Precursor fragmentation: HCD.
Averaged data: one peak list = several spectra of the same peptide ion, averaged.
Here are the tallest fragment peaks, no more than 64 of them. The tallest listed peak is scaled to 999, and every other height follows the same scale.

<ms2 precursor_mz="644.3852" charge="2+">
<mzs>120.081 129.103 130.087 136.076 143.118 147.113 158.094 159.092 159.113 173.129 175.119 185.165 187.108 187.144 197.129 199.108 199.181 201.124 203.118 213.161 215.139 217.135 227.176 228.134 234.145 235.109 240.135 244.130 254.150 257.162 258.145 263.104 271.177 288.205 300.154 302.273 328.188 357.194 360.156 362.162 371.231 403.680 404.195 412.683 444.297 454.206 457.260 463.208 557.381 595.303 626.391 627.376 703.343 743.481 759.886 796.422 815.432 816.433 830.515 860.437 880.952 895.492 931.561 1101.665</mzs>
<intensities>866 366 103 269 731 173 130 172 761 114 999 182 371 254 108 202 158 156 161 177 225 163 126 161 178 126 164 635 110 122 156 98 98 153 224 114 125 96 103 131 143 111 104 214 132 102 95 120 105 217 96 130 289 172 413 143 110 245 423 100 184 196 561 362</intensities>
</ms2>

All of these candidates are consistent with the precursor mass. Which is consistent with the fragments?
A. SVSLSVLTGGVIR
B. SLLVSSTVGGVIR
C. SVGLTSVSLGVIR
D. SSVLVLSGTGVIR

Answer: C

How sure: confident
Fragment annotation: y_1-NH3 = 158.09 | a_2 = 159.11 | y_1 = 175.12 | b_2 = 187.11 | int(SLG-H2O) = 240.14 | b_3 = 244.13 | int(SLG) = 258.15 | y_2-NH3 = 271.18 | y_2 = 288.21 | int(VGLT) = 371.23 | y_4 = 444.30 | y_5 = 557.38 | y_6-NH3 = 627.38 | y_7 = 743.48 | y_8 = 830.52 | y_9 = 931.56 | y_11 = 1101.67